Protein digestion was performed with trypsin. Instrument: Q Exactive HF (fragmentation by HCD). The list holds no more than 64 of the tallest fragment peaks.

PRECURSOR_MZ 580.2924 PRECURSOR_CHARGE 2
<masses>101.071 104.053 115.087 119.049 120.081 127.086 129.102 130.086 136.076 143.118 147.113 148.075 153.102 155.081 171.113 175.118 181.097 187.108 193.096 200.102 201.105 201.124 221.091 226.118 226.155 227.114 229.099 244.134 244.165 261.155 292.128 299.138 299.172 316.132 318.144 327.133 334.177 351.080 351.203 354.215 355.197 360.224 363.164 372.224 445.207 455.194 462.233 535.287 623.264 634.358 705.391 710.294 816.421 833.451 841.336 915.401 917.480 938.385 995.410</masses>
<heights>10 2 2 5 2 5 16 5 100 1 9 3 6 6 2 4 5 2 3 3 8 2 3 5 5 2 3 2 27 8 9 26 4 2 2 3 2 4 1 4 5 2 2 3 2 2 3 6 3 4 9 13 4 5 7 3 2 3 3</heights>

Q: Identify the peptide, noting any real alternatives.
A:
1. YYQAVYQPK, probability 99%

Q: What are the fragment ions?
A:
136.076,Y immonium
244.165,y2
299.138,a2
129.102,y1-18
101.071,Q immonium
292.128,int YQ
705.391,y6
147.113,y1
535.287,y4
226.155,y2-18
355.197,y3-17
130.086,y1-17
833.451,y7
226.118,int QP
299.172,int QAV
634.358,y5
816.421,y7-17
354.215,y3-18
327.133,b2
200.102,int QA
462.233,int YQAV
372.224,y3
171.113,int AV
334.177,int AVY
455.194,b3
363.164,int YQA
143.118,int AV-28

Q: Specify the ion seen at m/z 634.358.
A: Assignment for m/z 634.358: y5, i.e. the last 5 residues (VYQPK), charge 1+.

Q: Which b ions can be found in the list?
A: b2 and b3.

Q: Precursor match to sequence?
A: The calculated value is m/z 580.2928, and the resulting error is -0.6 ppm.

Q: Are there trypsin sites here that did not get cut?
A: It has none.